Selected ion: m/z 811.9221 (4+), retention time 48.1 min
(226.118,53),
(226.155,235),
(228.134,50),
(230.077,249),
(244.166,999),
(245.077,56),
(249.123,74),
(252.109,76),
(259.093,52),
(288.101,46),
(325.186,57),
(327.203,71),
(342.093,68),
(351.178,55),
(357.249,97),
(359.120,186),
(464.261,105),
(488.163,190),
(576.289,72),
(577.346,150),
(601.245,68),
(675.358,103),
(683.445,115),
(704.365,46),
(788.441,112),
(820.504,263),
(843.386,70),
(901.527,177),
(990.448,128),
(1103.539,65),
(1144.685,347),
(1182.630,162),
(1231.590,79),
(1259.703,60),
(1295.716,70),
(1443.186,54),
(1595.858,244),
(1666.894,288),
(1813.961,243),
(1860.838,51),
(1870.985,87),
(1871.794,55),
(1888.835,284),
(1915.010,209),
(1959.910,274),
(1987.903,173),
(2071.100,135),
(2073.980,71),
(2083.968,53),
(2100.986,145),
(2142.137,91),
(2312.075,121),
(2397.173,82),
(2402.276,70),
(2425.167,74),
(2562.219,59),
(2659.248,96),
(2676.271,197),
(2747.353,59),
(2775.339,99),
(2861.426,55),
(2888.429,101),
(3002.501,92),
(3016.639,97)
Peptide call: not identified
Precursor neutral mass: 3243.659 Da

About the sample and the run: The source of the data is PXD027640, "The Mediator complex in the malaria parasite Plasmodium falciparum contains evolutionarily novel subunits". Sample origin: Plasmodium falciparum 3D7. The digest was prepared with trypsin. Instrument: Q Exactive.